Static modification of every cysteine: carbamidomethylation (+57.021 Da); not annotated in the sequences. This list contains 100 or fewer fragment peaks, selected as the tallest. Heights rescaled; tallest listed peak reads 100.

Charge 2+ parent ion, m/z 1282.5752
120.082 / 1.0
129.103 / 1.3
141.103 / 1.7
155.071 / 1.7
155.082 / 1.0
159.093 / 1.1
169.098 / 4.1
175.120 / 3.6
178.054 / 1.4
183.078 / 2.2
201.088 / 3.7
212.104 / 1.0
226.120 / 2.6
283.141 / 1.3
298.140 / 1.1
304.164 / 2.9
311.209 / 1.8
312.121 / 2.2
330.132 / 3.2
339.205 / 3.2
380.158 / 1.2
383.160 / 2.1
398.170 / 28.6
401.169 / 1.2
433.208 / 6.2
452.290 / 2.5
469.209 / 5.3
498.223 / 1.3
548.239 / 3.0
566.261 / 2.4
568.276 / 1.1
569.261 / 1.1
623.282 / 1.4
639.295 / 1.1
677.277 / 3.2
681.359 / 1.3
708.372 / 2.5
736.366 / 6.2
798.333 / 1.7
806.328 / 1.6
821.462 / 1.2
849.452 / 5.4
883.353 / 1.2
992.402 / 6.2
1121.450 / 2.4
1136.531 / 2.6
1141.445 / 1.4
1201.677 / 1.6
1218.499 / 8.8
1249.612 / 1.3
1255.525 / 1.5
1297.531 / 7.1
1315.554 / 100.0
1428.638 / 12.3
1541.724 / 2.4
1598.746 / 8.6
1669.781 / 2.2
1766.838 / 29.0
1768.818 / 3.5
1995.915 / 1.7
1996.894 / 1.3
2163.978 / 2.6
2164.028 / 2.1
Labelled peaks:
y1	175.120
y2	304.164
y3	433.208
y4	548.239
y5	677.277
y6	806.328
y7	992.402
y8	1121.450
y9	1218.499
y10	1315.554
y11	1428.638
y12	1541.724
y13	1598.746
y14	1669.781
y15	1766.838
y18	1995.915
b2	201.088
b3	330.132
b4	401.169
b5	498.223
b6	569.261
b9	798.333
b13	1136.531
b14	1249.612
y10-H2O	1297.531
b2-H2O	183.078
b3-H2O	312.121
b4-H2O	383.160
internal AP-CO	141.103
internal AP	169.098
internal PAG	226.120
internal PAGG	283.141
internal EAP	298.140
internal PAGL	339.205
internal PAGGD	398.170
internal PAGLL	452.290
W immonium	159.093
Best hit: EAEAPAGGDPAGLLPPEWEEDEER
Assignment confidence: 99%
Modifications: none; Elemental formula: C110H162N28O43; Mass error: +0.3 ppm; Matched intensity: 83%; Cleavages seen: 20 of 23; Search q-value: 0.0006; Source protein: Charged multivesicular body protein 7 (CHMP7, Q8WUX9); Residues: 7-30; Measured neutral mass: 2563.136 Da

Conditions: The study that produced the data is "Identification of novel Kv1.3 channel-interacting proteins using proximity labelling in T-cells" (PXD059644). Organism: Homo sapiens. Experimental condition: strain: Jurkat clone E6-1; material: cells; medium: RPMI-1640 with 10% FBS. Proteins were cut into peptides with trypsin. Spectrometer: Q Exactive. The software merged each recognised isotope cluster into one peak at charge 1.